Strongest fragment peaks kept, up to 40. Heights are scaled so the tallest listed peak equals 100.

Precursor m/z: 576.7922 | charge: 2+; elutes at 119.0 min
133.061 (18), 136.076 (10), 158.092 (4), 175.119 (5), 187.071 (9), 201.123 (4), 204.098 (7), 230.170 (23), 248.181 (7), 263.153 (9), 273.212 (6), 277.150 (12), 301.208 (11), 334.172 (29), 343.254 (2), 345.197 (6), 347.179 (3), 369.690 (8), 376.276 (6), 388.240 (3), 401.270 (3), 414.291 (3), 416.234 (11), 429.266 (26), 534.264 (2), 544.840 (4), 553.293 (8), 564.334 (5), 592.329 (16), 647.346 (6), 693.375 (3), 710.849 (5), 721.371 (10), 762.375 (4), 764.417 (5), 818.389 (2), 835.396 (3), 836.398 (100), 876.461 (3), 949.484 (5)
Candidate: [+229.1629]-AQYEDIAN (99%)
PTMs: a TMT 6/10/11-plex tag on the N-terminus
Formula: C47[13C]4H78N11[15N]O18
Calculated monoisotopic mass: 1151.5662 Da
Error: +3.2 ppm
Cleavages seen: 7 of 7
Termini: one end was not made by the enzyme
Order taken from the database: none
Peak assignments: 133.061 -> y1, 136.076 -> Imm-Y, 187.071 -> y2-17, 204.098 -> y2, 230.170 -> cleaved tag, 273.212 -> a1, 301.208 -> b1, 401.270 -> a2, 429.266 -> b2, 564.334 -> a3, 592.329 -> b3, 693.375 -> a4, 721.371 -> b4, 818.389 -> b5-18, 836.398 -> b5, 949.484 -> b6

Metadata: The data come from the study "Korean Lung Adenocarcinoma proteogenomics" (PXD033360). The sample was obtained from Homo sapiens. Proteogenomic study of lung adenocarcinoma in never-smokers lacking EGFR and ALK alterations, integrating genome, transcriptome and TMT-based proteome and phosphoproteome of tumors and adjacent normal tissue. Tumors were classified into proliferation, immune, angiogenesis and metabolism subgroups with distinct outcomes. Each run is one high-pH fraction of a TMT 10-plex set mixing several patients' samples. Sample conditions: material: lung tissue; clinical group: never-smoker lung adenocarcinoma without EGFR or ALK alteration; extract: tryptic peptides, high-pH reversed-phase fraction, global proteome; fraction: 8. The peptides come from proteins digested with trypsin. The spectra come from Q Exactive, and fragmentation was by HCD.